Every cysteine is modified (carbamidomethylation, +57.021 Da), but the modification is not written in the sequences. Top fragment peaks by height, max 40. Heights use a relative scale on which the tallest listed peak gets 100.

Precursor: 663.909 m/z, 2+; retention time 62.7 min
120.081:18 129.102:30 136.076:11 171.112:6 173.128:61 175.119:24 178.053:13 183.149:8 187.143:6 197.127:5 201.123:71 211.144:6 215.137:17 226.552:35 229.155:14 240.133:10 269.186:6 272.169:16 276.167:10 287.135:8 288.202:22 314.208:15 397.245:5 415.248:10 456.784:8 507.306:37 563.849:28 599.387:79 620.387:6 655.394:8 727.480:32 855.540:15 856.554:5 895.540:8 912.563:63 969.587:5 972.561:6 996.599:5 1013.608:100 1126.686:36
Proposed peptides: {"SLITGQKPLITR": 0.99}
Modifications: none | Formula: C59H107N17O17 | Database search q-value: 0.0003 | Protein: Large ribosomal subunit protein uL5 (rplE, A0ABX5QRQ0) | Residues: 62-73 | Species: Fervidobacterium changbaicum | Cleavage: one end was not made by the enzyme | Order not fixed by the main ion series: P8-I10
Peak identities: 173.13 [a2], 175.12 [y1], 183.15 [int PL-CO], 187.14 [int IT-CO], 197.13 [int IT-H2O], 201.12 [b2], 211.14 [int PL], 215.14 [int IT], 276.17 [y2], 287.14 [int TGQ], 314.21 [b3], 397.25 [b4-H2O], 456.78 [y8^2+], 507.31 [y9^2+], 563.85 [y10^2+], 599.39 [y5], 620.39 [y11^2+], 655.39 [p-NH3^2+], 727.48 [y6], 855.54 [y7], 895.54 [y8-NH3], 912.56 [y8], 1013.61 [y9], 1126.69 [y10]

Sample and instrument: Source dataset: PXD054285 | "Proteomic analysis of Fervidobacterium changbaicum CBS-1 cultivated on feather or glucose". This one is from Fervidobacterium changbaicum. Experimental condition: strain: CBS-1; genome: CP026721. Peptides were generated by digestion with trypsin. The data come from Orbitrap Exploris 480.